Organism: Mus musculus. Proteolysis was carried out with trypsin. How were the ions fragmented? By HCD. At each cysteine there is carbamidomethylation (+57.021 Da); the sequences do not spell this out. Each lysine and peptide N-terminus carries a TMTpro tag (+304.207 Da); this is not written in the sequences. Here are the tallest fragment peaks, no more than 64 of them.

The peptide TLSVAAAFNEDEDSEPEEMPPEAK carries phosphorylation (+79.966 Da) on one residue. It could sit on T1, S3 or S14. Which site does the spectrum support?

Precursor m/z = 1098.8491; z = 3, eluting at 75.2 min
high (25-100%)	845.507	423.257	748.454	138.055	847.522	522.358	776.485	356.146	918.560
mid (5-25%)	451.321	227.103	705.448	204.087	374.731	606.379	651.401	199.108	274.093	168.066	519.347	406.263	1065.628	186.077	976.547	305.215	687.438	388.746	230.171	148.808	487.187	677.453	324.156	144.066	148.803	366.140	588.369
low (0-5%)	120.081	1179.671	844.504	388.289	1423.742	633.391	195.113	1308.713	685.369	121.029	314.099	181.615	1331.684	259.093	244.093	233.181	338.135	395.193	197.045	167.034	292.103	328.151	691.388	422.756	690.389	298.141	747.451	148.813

S14 accounts for b5 at 776.485, b6 at 847.522 and b7 at 918.560, which S3 cannot do. b5 at 776.485, b6 at 847.522 and b7 at 918.560: consistent with S14, not with T1. TLSVAAAFNEDEDS[+79.9663]EPEEMPPEAK, with S14 as the site.

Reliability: 99%
Assigned peaks: immonium F 120.081, PP internal 195.113, EP-CO internal 199.108, EP internal 227.103, NE internal 244.093, EE internal 259.093, PEA internal 298.141, cleaved tag 305.215, PPE internal 324.156, EPE-H2O internal 338.135, EPE internal 356.146, y4^2+ 374.731, PPEA internal 395.193, b1 406.263, y5^2+ 423.257, y1 451.321, PEEM internal 487.187, b2 519.347, y2 522.358, b3-H2O 588.369, b3 606.379, y3-H2O 633.391, y3 651.401, a4 677.453, b4-H2O 687.438, b4 705.448, y4 748.454, b5 776.485, y5 845.507, b6 847.522, b7 918.560, y6 976.547, b8 1065.628, b9 1179.671, b10 1308.713, y9 1331.684, b11 1423.742